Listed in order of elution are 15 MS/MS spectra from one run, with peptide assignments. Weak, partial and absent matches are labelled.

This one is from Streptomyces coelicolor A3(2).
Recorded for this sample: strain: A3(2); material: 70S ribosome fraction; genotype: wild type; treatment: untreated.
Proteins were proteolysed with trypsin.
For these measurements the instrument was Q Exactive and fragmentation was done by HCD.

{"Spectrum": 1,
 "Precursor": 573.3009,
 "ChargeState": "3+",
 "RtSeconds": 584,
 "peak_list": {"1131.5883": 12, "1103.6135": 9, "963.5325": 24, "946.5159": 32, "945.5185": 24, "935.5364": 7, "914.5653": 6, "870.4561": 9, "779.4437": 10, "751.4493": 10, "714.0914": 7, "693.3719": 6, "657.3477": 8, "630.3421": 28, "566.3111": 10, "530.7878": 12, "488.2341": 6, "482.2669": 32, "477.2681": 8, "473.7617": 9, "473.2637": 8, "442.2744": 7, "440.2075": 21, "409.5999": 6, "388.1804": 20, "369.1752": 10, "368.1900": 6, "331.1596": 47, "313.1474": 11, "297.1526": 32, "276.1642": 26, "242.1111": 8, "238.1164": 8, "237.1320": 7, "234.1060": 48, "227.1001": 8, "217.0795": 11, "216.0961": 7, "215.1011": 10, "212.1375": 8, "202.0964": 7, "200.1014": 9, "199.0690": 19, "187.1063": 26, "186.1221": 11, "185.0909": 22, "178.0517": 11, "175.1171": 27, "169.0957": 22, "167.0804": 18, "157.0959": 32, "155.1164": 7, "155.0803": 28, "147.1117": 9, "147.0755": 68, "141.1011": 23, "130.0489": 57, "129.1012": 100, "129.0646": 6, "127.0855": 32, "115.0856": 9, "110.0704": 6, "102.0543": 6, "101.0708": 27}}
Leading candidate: KAAPRPSAPSPAQAGPSQ 0.90
Fragment matches:
101.0708	Q immonium
127.0855	b3-H2O++
129.0646	y1-H2O
130.0489	y1-NH3
141.1011	internal-AP-CO
147.0755	y1
155.0803	internal-GP
157.0959	internal-PS-CO
167.0804	internal-PS-H2O
169.0957	internal-AP
185.0909	internal-PS
200.1014	internal-AQ
216.0961	y2-H2O
217.0795	y2-NH3
234.1060	y2
242.1111	internal-GPS
297.1526	internal-PAQ
313.1474	y3-H2O
331.1596	y3
368.1900	internal-PAQA
388.1804	y4
440.2075	internal-PSAPS
473.2637	b10-H2O++
473.7617	b10-NH3++
482.2669	b10++
530.7878	b11++
566.3111	b12++
630.3421	b13++
657.3477	b14-NH3++
751.4493	a8
779.4437	b8
935.5364	a10
945.5185	b10-H2O
946.5159	b10-NH3
963.5325	b10

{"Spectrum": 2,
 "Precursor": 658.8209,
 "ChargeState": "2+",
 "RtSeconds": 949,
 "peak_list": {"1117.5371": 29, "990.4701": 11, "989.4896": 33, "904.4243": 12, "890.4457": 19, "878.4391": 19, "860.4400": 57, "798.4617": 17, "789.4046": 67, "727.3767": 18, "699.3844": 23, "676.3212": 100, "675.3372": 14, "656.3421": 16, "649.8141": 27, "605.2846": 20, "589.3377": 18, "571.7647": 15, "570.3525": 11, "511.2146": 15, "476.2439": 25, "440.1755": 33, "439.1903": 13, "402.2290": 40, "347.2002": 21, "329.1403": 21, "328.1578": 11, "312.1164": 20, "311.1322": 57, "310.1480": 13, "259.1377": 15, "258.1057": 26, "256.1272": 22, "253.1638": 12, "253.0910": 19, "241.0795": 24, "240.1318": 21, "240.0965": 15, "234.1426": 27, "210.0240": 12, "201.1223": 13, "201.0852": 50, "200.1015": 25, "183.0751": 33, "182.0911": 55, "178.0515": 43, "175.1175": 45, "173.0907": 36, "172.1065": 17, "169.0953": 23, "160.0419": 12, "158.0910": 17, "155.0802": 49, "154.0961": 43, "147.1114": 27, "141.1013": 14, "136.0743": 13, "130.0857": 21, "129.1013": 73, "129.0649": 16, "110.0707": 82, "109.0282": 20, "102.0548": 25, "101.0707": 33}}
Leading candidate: QAQEAIAEQ[+0.9840]ATR 0.99
Fragment matches:
101.0707	a1
102.0548	E immonium
155.0802	internal-AT-H2O
158.0910	y1-NH3
172.1065	a2
173.0907	internal-AT
175.1175	y1
182.0911	b2-H2O
183.0751	b2-NH3
200.1015	b2
201.0852	internal-EA
240.0965	internal-QE-H2O
258.1057	internal-QE
259.1377	y2-NH3
310.1480	b3-H2O
311.1322	b3-NH3
328.1578	b3
329.1403	internal-AQE
347.2002	y3
439.1903	b4-H2O
440.1755	b4-NH3
476.2439	y4
511.2146	b5-NH3
605.2846	y5
649.8141	prec-H2O++
676.3212	y6
789.4046	y7
860.4400	y8
989.4896	y9
1117.5371	y10

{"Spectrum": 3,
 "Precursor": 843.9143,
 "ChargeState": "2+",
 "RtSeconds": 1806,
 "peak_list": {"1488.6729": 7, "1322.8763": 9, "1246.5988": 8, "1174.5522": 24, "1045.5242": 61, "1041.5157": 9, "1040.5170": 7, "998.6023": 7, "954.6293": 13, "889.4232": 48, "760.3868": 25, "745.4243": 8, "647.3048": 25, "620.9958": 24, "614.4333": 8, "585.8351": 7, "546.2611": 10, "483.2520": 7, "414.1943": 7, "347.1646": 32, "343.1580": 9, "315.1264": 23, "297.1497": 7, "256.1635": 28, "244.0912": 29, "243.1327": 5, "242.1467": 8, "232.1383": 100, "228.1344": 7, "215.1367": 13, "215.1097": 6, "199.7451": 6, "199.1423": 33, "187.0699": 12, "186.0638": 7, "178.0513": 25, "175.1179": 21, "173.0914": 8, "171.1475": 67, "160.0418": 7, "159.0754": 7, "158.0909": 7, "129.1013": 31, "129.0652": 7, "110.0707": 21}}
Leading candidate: VVGADAEGVEITAQN[+0.9840]GR 0.99
Fragment matches:
129.0652	internal-GA
158.0909	y1-NH3
159.0754	internal-AD-CO
171.1475	a2
173.0914	internal-TA
175.1179	y1
187.0699	internal-AD
199.1423	b2
215.1097	y2-NH3
215.1367	internal-IT
228.1344	internal-VGA
232.1383	y2
243.1327	internal-EI
244.0912	internal-QN[+0.9840]
256.1635	b3
315.1264	internal-AQN[+0.9840]
343.1580	internal-VGAD
347.1646	y3
546.2611	y5
647.3048	y6
760.3868	y7
889.4232	y8
1040.5170	b11
1041.5157	b11 iso1
1045.5242	y10
1174.5522	y11
1488.6729	y15

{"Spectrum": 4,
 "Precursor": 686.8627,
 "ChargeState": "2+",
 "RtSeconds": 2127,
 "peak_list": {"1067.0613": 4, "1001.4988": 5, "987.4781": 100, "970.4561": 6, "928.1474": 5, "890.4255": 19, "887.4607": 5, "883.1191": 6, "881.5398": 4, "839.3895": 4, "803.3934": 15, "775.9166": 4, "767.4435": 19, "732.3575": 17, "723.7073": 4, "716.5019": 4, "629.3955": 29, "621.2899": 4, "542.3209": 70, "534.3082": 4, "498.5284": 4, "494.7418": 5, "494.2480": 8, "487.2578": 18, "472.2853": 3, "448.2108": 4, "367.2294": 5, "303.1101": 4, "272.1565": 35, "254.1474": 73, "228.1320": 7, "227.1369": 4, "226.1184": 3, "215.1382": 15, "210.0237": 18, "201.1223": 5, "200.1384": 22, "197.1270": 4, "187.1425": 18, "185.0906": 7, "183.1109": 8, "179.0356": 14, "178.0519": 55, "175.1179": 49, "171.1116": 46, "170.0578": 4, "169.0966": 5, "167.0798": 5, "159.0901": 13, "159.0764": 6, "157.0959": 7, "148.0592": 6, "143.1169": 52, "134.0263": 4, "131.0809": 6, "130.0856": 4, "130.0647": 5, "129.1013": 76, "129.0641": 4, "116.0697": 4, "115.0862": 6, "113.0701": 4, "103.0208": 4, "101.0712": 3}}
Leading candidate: AVTLPSAGQVTGDR at M+1 0.99
Fragment matches:
101.0712	Q immonium
129.0641	internal-AG
131.0809	internal-SA-CO
143.1169	a2
157.0959	internal-PS-CO
159.0764	internal-SA
167.0798	internal-PS-H2O
171.1116	b2
175.1179	y1
183.1109	internal-VT-H2O
185.0906	internal-PS
187.1425	internal-TL-CO
197.1270	internal-TL-H2O
200.1384	internal-QV-CO
201.1223	internal-VT
215.1382	internal-TL
228.1320	internal-QV
254.1474	b3-H2O
272.1565	b3
367.2294	b4-H2O
448.2108	y4
732.3575	y7
803.3934	y8
890.4255	y9
970.4561	y10-NH3
987.4781	y10

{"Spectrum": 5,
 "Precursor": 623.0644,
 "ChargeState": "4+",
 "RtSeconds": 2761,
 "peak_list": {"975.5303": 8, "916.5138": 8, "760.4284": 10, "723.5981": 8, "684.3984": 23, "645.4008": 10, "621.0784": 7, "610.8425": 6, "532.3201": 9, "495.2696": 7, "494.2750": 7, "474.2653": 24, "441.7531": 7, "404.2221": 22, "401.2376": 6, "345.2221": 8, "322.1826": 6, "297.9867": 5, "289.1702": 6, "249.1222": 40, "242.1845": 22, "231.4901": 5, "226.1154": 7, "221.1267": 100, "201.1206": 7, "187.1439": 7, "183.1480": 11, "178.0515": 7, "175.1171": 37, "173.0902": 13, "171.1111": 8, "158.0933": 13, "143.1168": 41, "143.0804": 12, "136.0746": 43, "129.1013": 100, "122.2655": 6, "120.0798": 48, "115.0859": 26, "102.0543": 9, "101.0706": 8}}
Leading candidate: TFVAAENKTFYNDAGVDLKGTAR at M+1 0.90
Fragment matches:
102.0543	E immonium
115.0859	internal-AA-CO
120.0798	F immonium
136.0746	Y immonium
143.0804	internal-AA
143.1168	internal-VA-CO
158.0933	y1-NH3
171.1111	internal-VA
173.0902	internal-TA
175.1171	y1
221.1267	a2
242.1845	internal-LK
249.1222	b2
404.2221	y4
494.2750	y10++
532.3201	y5
645.4008	y6
760.4284	y7
916.5138	y9

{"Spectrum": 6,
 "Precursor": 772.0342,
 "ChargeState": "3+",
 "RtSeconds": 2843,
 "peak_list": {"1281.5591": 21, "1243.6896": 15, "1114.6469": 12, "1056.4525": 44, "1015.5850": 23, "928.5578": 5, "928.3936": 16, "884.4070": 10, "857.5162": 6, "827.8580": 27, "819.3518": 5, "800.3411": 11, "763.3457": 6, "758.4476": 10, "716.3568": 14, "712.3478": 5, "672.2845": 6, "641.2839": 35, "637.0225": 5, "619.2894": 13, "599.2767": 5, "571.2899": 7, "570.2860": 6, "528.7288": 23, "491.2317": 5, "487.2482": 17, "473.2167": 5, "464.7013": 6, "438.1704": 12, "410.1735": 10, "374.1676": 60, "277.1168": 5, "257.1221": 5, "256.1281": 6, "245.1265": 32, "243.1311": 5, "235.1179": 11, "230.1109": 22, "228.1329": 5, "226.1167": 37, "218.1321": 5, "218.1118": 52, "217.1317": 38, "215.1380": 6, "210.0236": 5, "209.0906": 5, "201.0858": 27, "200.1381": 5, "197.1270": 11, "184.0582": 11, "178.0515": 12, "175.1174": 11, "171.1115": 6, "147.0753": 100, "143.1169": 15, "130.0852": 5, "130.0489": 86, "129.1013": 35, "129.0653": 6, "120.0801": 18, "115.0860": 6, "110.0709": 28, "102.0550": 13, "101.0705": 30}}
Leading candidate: GDQHPHGAQQPQPFEITQVAQ at M+1 0.98
Fragment matches:
101.0705	Q immonium
102.0550	E immonium
110.0709	H immonium
120.0801	F immonium
129.0653	y1-H2O
130.0489	y1-NH3
143.1169	internal-VA-CO
147.0753	y1
171.1115	internal-VA
197.1270	internal-IT-H2O
200.1381	internal-QV-CO
201.0858	y2-NH3
215.1380	internal-IT
217.1317	internal-PF-CO
218.1118	y2
226.1167	internal-QP
228.1329	internal-QV
230.1109	internal-TQ
235.1179	internal-HP
243.1311	internal-EI
245.1265	internal-PF
257.1221	internal-QQ
277.1168	internal-FE
374.1676	internal-PFE
410.1735	a4
438.1704	b4
464.7013	b9++
487.2482	internal-PFEI
491.2317	internal-PHGAQ
528.7288	b10++
599.2767	internal-PQPFE
619.2894	internal-PHGAQQ
641.2839	b12++
672.2845	b6
716.3568	internal-PFEITQ
763.3457	b14++
800.3411	b8
819.3518	b15-NH3++
827.8580	b15++
884.4070	b16++
928.3936	b9
1056.4525	b10
1281.5591	b12

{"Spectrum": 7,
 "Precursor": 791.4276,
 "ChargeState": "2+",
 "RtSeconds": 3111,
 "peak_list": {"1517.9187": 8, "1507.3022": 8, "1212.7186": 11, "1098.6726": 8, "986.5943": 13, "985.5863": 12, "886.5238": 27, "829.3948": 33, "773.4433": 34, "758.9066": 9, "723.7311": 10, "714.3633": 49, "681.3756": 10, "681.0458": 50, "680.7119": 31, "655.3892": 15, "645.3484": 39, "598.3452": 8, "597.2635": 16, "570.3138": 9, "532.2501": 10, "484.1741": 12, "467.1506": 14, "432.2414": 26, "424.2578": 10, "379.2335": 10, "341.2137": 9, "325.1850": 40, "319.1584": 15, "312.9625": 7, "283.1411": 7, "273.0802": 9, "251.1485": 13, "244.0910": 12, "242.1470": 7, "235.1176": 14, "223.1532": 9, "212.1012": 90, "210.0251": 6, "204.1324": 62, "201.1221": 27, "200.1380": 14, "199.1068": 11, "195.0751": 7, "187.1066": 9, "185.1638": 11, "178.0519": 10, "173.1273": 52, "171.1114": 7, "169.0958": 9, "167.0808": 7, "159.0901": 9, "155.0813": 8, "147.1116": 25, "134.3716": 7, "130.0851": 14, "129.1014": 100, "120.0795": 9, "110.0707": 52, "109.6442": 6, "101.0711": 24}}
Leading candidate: [+43.0058]-DNPNLVIKGGVLDGK 0.85
Fragment matches:
129.1014	y1-H2O
130.0851	y1-NH3
147.1116	y1
187.1066	y2-NH3
204.1324	y2
273.0802	b2
319.1584	y3
325.1850	internal-PNL
432.2414	y4
467.1506	b4-NH3
484.1741	b4
570.3138	y6-H2O
598.3452	y12-NH3++
645.3484	y7
655.3892	y13++
773.4433	y8
886.5238	y9
985.5863	y10
986.5943	y10 iso1
1098.6726	y11
1212.7186	y12

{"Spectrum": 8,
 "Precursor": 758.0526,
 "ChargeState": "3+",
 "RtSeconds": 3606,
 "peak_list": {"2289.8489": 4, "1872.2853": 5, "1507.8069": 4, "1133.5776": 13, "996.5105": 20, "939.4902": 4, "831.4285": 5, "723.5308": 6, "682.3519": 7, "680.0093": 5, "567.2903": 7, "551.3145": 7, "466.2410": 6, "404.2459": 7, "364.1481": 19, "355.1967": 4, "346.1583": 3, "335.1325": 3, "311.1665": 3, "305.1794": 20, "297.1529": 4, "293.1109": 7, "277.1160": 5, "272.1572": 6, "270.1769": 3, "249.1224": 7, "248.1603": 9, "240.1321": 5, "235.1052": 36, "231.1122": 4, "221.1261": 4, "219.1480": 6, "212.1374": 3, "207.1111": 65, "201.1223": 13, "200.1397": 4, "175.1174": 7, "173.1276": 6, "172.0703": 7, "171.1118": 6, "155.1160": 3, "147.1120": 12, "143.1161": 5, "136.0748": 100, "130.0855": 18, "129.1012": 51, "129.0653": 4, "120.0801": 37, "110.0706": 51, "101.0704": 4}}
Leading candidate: AYEFVKETVAHGGTVMFVGTK at M+1 0.99
Fragment matches:
110.0706	H immonium
120.0801	F immonium
129.1012	y1-H2O
130.0855	y1-NH3
136.0748	Y immonium
143.1161	internal-VA-CO
147.1120	y1
171.1118	internal-VA
173.1276	internal-TV-CO
201.1223	internal-TV
207.1111	a2
231.1122	internal-VM
235.1052	b2
248.1603	y2
249.1224	internal-EF-CO
272.1572	internal-TVA
277.1160	internal-EF
293.1109	internal-YE
305.1794	y3
364.1481	b3
404.2459	y4
551.3145	y5
567.2903	y11++
682.3519	y6
831.4285	y16++
939.4902	y9
996.5105	y10
1133.5776	y11

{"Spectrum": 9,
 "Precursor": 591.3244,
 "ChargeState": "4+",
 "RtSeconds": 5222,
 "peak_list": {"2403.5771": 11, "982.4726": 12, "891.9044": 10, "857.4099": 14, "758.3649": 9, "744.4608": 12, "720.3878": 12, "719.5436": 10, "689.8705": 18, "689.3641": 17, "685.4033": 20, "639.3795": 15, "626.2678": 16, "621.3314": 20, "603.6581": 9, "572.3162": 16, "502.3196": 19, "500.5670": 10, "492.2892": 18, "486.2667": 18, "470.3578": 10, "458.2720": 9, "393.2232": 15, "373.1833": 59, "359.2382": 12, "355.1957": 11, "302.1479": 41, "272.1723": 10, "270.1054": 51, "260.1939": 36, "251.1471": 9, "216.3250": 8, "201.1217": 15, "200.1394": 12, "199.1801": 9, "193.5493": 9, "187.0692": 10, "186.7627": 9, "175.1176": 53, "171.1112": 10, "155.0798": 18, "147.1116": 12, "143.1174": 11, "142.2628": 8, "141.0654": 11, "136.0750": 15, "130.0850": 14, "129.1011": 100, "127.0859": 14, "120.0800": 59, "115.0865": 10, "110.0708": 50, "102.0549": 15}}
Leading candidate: KAPGFALLGEPGDLQDIHLELK at M+1 0.90
Fragment matches:
102.0549	E immonium
110.0708	H immonium
120.0800	F immonium
129.1011	y1-H2O
130.0850	y1-NH3
147.1116	y1
200.1394	b2
251.1471	b5++
260.1939	y2
270.1054	internal-PGD
302.1479	internal-PGF
373.1833	internal-APGF
486.2667	internal-PGFAL
502.3196	y4
572.3162	b6
639.3795	y5
685.4033	b7
689.3641	y12++
689.8705	y12++ iso1

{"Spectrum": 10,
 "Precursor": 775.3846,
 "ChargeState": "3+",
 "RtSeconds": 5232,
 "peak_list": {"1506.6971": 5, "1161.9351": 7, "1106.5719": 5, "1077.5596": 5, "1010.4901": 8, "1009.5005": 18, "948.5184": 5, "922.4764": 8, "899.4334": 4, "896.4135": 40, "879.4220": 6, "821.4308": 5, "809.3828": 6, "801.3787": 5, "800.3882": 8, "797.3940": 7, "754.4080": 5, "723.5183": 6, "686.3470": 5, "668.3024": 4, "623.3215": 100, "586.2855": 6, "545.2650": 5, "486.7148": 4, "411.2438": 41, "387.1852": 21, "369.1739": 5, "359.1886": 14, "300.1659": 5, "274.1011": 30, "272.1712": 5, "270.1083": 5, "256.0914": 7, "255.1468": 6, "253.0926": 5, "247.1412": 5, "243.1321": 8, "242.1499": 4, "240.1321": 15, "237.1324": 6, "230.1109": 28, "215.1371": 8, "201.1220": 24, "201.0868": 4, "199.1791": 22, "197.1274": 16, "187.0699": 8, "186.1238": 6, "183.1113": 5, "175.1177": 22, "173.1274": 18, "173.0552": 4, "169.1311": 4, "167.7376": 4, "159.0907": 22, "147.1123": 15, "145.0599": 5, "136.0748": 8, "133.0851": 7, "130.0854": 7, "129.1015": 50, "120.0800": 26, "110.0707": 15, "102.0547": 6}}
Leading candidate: ISGEIWLDGTELLSADPDHVR at M+1 0.90
Fragment matches:
102.0547	E immonium
110.0707	H immonium
145.0599	internal-SG
159.0907	W immonium
173.0552	internal-DG
173.1274	a2
175.1177	y1
183.1113	b2-H2O
187.0699	internal-GE
201.1220	b2
215.1371	internal-EI-CO
237.1324	internal-HV
240.1321	b3-H2O
243.1321	internal-EI
253.0926	internal-DH
256.0914	internal-SGE-H2O
274.1011	internal-SGE
300.1659	internal-IW
359.1886	a4
369.1739	b4-H2O
387.1852	b4
411.2438	y3
623.3215	y5
686.3470	b6
809.3828	y7
896.4135	y8
1009.5005	y9
1506.6971	y14-H2O

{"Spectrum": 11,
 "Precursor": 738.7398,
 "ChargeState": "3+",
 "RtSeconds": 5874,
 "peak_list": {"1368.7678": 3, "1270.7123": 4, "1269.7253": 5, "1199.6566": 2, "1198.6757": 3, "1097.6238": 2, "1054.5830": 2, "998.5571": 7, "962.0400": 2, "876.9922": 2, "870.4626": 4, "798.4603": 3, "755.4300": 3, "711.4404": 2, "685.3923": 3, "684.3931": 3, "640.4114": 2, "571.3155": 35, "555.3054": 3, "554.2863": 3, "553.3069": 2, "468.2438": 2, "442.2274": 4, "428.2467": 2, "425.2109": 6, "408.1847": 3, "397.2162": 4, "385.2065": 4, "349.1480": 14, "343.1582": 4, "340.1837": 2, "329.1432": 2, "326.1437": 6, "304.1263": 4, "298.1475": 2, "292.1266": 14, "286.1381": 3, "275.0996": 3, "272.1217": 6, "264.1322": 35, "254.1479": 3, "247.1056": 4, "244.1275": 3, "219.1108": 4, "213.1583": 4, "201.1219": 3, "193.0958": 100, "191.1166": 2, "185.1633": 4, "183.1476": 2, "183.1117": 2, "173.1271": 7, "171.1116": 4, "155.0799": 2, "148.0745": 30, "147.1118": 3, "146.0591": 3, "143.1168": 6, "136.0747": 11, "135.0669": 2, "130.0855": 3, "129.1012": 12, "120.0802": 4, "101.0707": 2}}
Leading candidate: [+57.0215]-YAGIGDVIVATVKDAIPGGNVK 0.70
Fragment matches:
129.1012	y1-H2O
130.0855	y1-NH3
136.0747	Y immonium
143.1168	internal-GI-CO
147.1118	y1
155.0799	internal-PG
171.1116	internal-GI
173.1271	internal-TV-CO
183.1117	internal-TV-H2O
185.1633	internal-VI-CO
193.0958	a1
201.1219	internal-TV
213.1583	internal-VI
244.1275	internal-KD
264.1322	a2
272.1217	internal-GDV
286.1381	internal-IGD
292.1266	b2
326.1437	internal-PGGN
343.1582	internal-GIGD
349.1480	b3
385.2065	internal-IGDV
425.2109	internal-PGGNV
428.2467	internal-KDAI
554.2863	y6-NH3
571.3155	y6
684.3931	y7
755.4300	y8
870.4626	y9
876.9922	y18++
962.0400	y20++
998.5571	y10
1097.6238	y11
1198.6757	y12
1368.7678	y14

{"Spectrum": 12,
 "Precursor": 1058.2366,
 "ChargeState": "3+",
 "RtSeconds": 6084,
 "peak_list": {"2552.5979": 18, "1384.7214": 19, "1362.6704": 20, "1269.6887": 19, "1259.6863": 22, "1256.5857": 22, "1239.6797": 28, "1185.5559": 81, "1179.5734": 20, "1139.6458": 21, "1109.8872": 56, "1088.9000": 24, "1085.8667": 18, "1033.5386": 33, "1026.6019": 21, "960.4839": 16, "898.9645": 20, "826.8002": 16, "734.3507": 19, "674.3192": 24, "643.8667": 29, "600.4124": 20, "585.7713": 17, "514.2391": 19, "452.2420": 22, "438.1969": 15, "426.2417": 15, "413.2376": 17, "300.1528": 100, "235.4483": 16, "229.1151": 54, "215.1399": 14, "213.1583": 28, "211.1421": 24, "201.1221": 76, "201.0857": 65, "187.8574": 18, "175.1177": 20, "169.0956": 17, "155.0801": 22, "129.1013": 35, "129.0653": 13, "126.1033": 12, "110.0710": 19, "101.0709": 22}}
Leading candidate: AKIVTVDEAVLLPGPDALLAPEWVPWSER at M+1 0.90
Fragment matches:
175.1177	y1
674.3192	y5
960.4839	y17++
1026.6019	b10
1139.6458	b11
1185.5559	y9
1256.5857	y10

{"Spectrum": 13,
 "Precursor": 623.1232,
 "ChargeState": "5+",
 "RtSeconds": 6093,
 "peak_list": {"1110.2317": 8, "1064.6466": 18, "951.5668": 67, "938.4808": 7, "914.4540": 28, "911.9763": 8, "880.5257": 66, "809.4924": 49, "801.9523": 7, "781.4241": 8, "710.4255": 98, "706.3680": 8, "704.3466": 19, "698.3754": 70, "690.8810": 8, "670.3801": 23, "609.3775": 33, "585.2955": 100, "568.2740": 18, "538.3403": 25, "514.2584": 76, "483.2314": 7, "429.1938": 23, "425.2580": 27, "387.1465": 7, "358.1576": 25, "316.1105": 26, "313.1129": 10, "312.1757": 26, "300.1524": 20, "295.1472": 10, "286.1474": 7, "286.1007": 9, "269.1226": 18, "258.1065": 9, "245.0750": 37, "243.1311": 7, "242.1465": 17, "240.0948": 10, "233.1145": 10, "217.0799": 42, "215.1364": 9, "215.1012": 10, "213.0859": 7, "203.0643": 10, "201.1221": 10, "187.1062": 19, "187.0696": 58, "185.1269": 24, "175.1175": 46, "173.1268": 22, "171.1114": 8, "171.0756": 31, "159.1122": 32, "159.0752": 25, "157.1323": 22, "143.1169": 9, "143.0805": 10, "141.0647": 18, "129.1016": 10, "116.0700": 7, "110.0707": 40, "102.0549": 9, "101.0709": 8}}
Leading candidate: ERLDALTDSTSVDAGSLADELAAVTALLHR at M+1 0.99
Fragment matches:
102.0549	a1
110.0707	H immonium
143.0805	internal-AA
143.1169	internal-AV-CO
157.1323	internal-AL-CO
159.0752	internal-DA-CO
159.1122	internal-SV-CO
171.1114	internal-AV
173.1268	internal-SL-CO
175.1175	y1
185.1269	internal-AL
187.0696	internal-DA
187.1062	internal-SV
201.1221	internal-SL
203.0643	internal-DS
215.1012	internal-VD
215.1364	internal-LT
217.0799	internal-TD
242.1465	internal-AAV
243.1311	internal-EL
245.0750	internal-DE
269.1226	b2-NH3
286.1474	b2
295.1472	y2-NH3
300.1524	internal-LDA
312.1757	y2
316.1105	internal-ADE
358.1576	internal-DEL
425.2580	y3
429.1938	internal-LADE
514.2584	b4
538.3403	y4
568.2740	b5-NH3
585.2955	b5
609.3775	y5
670.3801	a6
698.3754	b6
710.4255	y6
809.4924	y7
880.5257	y8
911.9763	y18++
914.4540	b8
951.5668	y9
1064.6466	y10

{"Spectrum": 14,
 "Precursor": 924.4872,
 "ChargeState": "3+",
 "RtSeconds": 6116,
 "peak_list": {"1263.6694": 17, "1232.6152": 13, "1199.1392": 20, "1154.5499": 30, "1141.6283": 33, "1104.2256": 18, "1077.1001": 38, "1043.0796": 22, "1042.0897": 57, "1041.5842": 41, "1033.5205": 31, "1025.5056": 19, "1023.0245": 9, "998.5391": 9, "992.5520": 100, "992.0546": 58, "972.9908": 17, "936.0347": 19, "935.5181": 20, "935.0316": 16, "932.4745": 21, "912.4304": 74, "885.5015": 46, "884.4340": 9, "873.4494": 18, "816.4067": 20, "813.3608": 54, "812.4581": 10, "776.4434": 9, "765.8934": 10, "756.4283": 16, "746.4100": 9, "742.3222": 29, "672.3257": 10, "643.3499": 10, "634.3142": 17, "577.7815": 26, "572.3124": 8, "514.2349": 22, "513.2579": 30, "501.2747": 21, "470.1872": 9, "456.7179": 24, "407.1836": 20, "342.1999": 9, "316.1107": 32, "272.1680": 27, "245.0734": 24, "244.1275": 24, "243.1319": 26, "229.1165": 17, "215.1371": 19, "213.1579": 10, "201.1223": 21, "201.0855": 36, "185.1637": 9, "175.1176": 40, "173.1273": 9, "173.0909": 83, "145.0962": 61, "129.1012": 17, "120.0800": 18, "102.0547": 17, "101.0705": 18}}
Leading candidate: TAAEDEAVNVFAANLRDLLLAAPAGTR at M+2 0.99
Fragment matches:
102.0547	E immonium
120.0800	F immonium
145.0962	a2
173.0909	b2
175.1176	y1
244.1275	b3
316.1107	internal-AED
342.1999	internal-DLL
470.1872	b5-H2O
501.2747	y5
572.3124	y6
643.3499	y7
756.4283	y8
776.4434	y15++
885.5015	y17++
935.0316	y18++
992.0546	y19++
992.5520	y19++ iso1
1041.5842	y20++
1042.0897	y20++ iso1
1077.1001	y21++
1141.6283	y22++
1199.1392	y23++
1263.6694	y24++

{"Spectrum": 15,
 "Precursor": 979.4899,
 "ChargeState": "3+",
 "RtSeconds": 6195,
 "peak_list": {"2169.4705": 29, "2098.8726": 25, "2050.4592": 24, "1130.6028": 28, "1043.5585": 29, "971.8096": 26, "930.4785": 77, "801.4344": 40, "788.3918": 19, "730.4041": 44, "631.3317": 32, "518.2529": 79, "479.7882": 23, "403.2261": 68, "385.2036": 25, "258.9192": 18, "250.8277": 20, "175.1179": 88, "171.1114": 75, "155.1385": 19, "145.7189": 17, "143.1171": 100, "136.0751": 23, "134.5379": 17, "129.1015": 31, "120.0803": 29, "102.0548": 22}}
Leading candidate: AVVDVSEELKSLSSTMESIEAVLDLDR at M+1 0.90
Fragment matches:
102.0548	E immonium
143.1171	a2
171.1114	b2
175.1179	y1
385.2036	b4
403.2261	y3
518.2529	y4
631.3317	y5
730.4041	y6
801.4344	y7
930.4785	y8
1043.5585	y9
1130.6028	y10